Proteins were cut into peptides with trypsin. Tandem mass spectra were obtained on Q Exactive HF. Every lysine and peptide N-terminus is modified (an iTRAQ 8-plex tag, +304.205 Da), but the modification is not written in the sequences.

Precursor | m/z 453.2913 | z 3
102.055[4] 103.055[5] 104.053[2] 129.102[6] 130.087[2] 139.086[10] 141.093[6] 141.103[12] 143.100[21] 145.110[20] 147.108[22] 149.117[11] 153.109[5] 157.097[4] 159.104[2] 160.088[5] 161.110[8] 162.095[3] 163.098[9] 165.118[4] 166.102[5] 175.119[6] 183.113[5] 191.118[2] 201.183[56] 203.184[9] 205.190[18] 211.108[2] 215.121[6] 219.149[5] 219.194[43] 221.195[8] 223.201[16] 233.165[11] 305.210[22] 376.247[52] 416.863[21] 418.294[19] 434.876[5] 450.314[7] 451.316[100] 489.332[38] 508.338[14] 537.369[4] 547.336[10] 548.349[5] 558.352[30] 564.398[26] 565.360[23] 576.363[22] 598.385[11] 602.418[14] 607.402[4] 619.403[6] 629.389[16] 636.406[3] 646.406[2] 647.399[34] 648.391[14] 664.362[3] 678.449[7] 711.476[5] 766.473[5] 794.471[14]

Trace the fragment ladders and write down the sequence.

The uncharged mass of the precursor at m/z 453.2913 (3+) is 1356.852 Da.

For the b series, read from the N-terminus and start from a proton (1.007):
b1 376.247: +375.240 = A with the terminal +304.21
b2 489.332: +113.085 = L/I
b3 576.363: +87.031 = S
b4 647.399: +71.036 = A
b5 794.471: +147.072 = F
MH+ - H2O - last b ion: 545.38 = a gap that fits K(+304.21) + L/I (order open)

Putting the steps together: ALSAF[545.38 Da]. This is not a full sequence. L stands for leucine or isoleucine, which have the same mass.

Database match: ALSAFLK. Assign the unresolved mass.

LK(itraq8) accounts for the 545.38 gap (calc. 545.384).
Total: 1356.859 Da calculated, 1356.852 Da from the precursor.

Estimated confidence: 99%
Peaks accounted for: 451.316 [y1]; 564.398 [y2]; 376.247 [b1]; 489.332 [b2]; 576.363 [b3]; 647.399 [b4]; 794.471 [b5]; 558.352 [b3-18]; 629.389 [b4-18]; 619.403 [a4]; 766.473 [a5]; 305.210 [intact tag]